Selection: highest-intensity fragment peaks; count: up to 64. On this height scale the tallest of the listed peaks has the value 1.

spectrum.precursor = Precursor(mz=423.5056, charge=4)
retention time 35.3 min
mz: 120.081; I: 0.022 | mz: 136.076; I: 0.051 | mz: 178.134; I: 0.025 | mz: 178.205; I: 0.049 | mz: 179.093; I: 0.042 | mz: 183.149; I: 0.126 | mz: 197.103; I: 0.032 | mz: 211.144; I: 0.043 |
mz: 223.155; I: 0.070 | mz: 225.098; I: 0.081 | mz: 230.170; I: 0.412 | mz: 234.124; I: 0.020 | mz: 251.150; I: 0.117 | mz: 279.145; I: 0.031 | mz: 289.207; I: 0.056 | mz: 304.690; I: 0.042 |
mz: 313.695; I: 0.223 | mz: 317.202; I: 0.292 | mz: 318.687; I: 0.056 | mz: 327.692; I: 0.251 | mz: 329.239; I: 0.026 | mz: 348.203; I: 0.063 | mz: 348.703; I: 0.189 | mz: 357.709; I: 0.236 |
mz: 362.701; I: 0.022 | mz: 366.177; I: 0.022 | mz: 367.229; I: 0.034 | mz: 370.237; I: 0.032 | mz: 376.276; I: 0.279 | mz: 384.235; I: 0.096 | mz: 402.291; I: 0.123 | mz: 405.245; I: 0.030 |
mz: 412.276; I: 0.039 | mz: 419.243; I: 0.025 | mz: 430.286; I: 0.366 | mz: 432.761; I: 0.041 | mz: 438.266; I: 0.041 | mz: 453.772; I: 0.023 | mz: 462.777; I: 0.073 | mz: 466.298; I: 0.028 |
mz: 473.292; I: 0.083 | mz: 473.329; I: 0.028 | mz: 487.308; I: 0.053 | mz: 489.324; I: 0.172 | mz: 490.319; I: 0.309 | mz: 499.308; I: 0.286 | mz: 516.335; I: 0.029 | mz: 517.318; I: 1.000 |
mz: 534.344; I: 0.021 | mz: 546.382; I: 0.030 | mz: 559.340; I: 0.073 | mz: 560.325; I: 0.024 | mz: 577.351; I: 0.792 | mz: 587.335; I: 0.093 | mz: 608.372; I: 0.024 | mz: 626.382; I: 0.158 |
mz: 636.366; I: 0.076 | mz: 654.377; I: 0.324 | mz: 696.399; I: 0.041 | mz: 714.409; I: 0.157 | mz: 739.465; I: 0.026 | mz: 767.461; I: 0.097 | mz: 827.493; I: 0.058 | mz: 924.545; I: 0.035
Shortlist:
* [TMT6plex]-SLSHLPLHSNK[TMT6plex]	high
Mods: a TMT 6/10/11-plex tag on the N-terminus and a TMT 6/10/11-plex tag on K11 | Molecular formula: C70[13C]8H129N19[15N]2O20 | Mass error: +0.1 ppm | Explained intensity: 87% | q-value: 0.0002 | From protein: Transmembrane protein 106B (Tmem106b, Q80X71) | Location: 4-14 | Taxon: Mus musculus | Residues the ladder does not order: none
Assigned peaks: 183.149 -> internal LP-CO, 197.103 -> internal SH-CO, 211.144 -> internal LP, 223.155 -> internal HL-CO, 225.098 -> internal SH, 230.170 -> tag ion, 251.150 -> internal HL, 289.207 -> a1+, 317.202 -> b1+, 318.687 -> b4-H2O++, 327.692 -> b4++, 348.203 -> internal HLP, 348.703 -> y4-H2O++, 357.709 -> y4++, 376.276 -> y1+, 384.235 -> b5++, 402.291 -> a2+, 405.245 -> y5-H2O++, 412.276 -> b2-H2O+, 430.286 -> b2+, 432.761 -> b6++, 453.772 -> y6-H2O++, 462.777 -> y6++, 473.292 -> y2-NH3+, 489.324 -> a3+, 490.319 -> y2+, 499.308 -> b3-H2O+, 517.318 -> b3+, 559.340 -> y3-H2O+, 560.325 -> y3-NH3+, 577.351 -> y3+, 626.382 -> a4+, 636.366 -> b4-H2O+, 654.377 -> b4+, 696.399 -> y4-H2O+, 714.409 -> y4+, 739.465 -> a5+, 767.461 -> b5+, 827.493 -> y5+, 924.545 -> y6+

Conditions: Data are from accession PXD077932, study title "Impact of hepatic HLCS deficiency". Source species: Mus musculus. Experimental condition: run type: fraction series; material: liver; genotype: Hlcs floxed; time: 24 h fasted; tmt mix: eGFP-injected control and iCre-injected Hlcs liver knockout; fraction: 11. The enzyme used for digestion was trypsin. Fragmentation: HCD; instrument: Orbitrap Fusion Lumos.